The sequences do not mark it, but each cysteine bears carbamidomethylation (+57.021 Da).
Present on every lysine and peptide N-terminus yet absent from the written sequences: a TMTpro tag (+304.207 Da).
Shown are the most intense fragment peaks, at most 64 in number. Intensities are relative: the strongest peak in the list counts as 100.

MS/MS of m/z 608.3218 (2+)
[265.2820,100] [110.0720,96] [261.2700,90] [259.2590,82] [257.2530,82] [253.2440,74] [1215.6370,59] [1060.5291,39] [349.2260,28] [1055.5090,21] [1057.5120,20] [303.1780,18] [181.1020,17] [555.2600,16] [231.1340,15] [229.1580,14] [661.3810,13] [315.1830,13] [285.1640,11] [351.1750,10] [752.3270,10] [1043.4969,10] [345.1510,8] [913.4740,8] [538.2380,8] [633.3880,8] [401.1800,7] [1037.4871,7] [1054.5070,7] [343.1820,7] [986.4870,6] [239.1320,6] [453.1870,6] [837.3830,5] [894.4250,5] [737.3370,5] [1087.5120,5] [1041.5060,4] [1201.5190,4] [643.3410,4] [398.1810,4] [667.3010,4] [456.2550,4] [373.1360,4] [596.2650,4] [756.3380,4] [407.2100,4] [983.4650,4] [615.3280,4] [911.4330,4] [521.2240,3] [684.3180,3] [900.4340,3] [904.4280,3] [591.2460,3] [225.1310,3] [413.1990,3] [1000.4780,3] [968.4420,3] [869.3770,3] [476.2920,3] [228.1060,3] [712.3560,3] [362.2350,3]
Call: GLGEHDQR
Match probability: 0.95
Other possibilities: none close
Modified residues: only the fixed ones
Mass error: -3.1 ppm
Intensity explained: 24%
Backbone bonds with an ion: 4 of 7
Assigned peaks: 303.1780 y2 | 555.2600 y4 | 684.3180 y5 | 362.2350 b1 | 661.3810 b4 | 913.4740 b6 | 401.1800 y3-NH3 | 538.2380 y4-NH3 | 837.3830 y7-NH3 | 633.3880 a4 | 1215.6370 precursor | 110.0720 Imm-H

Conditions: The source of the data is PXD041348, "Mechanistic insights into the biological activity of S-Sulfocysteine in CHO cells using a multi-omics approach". The sample derives from Cricetulus griseus. Experimental condition: run type: fraction series; strain: CHO-K1 GS; material: cells; extract: tryptic peptides, high pH reversed-phase fraction; fraction: fraction 1. Proteins were digested with trypsin. Spectra from timsTOF Pro.